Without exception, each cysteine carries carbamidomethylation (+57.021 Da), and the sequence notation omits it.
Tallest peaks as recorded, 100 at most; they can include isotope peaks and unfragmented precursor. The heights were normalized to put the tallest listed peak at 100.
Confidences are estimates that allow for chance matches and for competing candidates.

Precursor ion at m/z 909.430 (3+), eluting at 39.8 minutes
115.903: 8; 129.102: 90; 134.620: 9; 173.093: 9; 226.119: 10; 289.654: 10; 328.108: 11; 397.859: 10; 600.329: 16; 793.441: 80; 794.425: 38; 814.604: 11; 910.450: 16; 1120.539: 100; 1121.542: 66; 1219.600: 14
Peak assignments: 1120.539: y10, 793.441: y7, 1121.542: y10 iso1, 600.329: b6, 1219.600: y11, 226.119: b3-H2O, 173.093: b2
Sequence: ATAEKVNQDMCMKVPDDPEHLAAR (about even, 60%); alternatively none of these (about even, 40%)

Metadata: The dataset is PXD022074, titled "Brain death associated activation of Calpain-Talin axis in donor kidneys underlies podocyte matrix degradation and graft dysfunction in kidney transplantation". Sampled organism(s): Homo sapiens. Experimental condition: run type: fraction series; material: kidney cortex biopsy, pooled; fraction: gel slice 16. Peptides were produced with trypsin as the protease. The peptides were measured on Q Exactive HF.